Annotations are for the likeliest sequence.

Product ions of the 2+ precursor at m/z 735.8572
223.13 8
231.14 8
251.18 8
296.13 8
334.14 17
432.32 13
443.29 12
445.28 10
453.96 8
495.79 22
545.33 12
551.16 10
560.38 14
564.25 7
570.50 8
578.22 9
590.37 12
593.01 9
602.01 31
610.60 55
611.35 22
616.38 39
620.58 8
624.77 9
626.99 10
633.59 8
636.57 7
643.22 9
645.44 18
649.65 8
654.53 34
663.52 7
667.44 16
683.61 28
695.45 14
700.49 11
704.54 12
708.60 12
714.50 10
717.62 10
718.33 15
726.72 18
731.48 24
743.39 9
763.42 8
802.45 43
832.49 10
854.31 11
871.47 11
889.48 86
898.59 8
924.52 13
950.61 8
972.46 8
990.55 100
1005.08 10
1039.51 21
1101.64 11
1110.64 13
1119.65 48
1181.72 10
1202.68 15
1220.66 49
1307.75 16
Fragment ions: y3 +KER at 432.32, y4 +L at 545.33, y5 +A at 616.38, y6 +D at 731.48, y7 +A at 802.45, y8 +S at 889.48, y8(2+) at 445.28, y9 +T at 990.55, y9(2+) at 495.79, y10 +E at 1119.65, y10(2+) at 560.38, y11 +T at 1220.66, y12 +S at 1307.75, y12(2+) at 654.53, b2 +YS at 251.18, b10 at 1039.51, y8-18 at 871.47, y10-18 at 1101.64, y11-18 at 1202.68, y11-18(2+) at 602.01, b3-18 at 334.14, b5-18 at 564.25, a2 at 223.13
Putative IDs:
1. YSTETSADALKER [99%]
Molecular formula: C61H99N17O25
Calculated mass: 1469.6998 Da
Error: +0.0 ppm
Matched intensity: 56%
Cleavages seen: 10 of 12
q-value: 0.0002

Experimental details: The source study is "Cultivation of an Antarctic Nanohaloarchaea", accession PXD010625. Recorded for this sample: run type: fraction series; organism: Candidatus Nanohaloarchaeum antarcticus with Halorubrum lacusprofundi (enrichment co-culture); material: cells (whole cell protein extract); extract: SDS-PAGE gel slice, in-gel trypsin digest; fraction: gel slice below 52 kDa. Digest: trypsin. The data come from Orbitrap Fusion Lumos. Fragment m/z values are accurate only to about 0.5.